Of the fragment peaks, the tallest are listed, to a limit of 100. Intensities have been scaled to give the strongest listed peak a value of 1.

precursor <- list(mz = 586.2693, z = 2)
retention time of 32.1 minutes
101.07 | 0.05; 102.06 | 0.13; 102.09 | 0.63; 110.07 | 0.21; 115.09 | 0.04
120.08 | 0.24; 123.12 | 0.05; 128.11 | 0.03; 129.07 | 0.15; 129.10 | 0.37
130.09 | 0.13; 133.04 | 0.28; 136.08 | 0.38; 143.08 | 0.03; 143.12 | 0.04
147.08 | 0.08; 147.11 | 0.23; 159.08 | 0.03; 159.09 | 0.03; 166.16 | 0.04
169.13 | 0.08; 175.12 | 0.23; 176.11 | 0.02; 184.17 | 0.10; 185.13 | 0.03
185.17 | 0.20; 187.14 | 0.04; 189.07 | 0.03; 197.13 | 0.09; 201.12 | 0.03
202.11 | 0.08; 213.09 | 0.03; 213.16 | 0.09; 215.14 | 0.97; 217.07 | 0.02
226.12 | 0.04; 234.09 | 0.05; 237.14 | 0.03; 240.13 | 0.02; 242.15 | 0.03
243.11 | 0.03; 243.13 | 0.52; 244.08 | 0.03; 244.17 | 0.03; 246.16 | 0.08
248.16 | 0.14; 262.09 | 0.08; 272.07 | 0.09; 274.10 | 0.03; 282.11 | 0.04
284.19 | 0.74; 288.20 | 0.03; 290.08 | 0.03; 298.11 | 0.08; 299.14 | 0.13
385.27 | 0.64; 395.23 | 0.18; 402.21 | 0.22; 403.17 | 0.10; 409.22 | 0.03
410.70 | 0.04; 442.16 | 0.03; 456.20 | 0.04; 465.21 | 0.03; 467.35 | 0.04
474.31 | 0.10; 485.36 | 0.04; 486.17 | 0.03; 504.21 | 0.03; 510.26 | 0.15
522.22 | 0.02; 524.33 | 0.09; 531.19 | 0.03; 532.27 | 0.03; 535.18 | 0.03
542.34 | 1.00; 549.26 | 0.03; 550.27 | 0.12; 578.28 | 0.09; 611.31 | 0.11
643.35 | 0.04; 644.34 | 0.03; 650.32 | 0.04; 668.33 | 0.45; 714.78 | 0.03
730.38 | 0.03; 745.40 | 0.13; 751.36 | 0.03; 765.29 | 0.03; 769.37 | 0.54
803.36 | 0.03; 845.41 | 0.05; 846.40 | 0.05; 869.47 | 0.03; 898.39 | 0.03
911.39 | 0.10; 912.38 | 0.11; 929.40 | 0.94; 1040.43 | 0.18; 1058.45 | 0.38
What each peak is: y1 = 147.11, y2 = 248.16, y3 = 395.23, y4 = 510.26, y5 = 611.31, y6 = 668.33, y7 = 769.37, y8 = 929.40, y8^2+ = 465.21, y9 = 1058.45, b2 = 243.13, b3 = 403.17, b4 = 504.21, y1-18 = 129.10, y1-17 = 130.09, y6-18 = 650.32, y7-18 = 751.36, y8-18 = 911.39, y8-17 = 912.38, y8-18^2+ = 456.20, y9-18 = 1040.43, a2 = 215.14, TG internal = 159.08, C(+57.02)T-28 internal = 234.09, C(+57.02)T-18 internal = 244.08, C(+57.02)T internal = 262.09, EC(+57.02)-18 internal = 272.07, GTD internal = 274.10, EC(+57.02) internal = 290.08, imm. E = 102.06, imm. F = 120.08, imm. C(cam) = 133.04
Interpretation: IEC(+57.02)TGTDFTK (almost certain, 99%)
Chemical formula: C49H78N12O19S
Calculated monoisotopic mass: 1170.5227 Da
Precursor error: +1.2 ppm
Bond coverage: 9 of 9
Protein's organism: Homo sapiens
Residues the ladder does not order: none

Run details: The sample originates from Homo sapiens. Sample conditions: material: bladder tissue; method: LC-MS/MS, Q Exactive HF. Acquired with HCD fragmentation.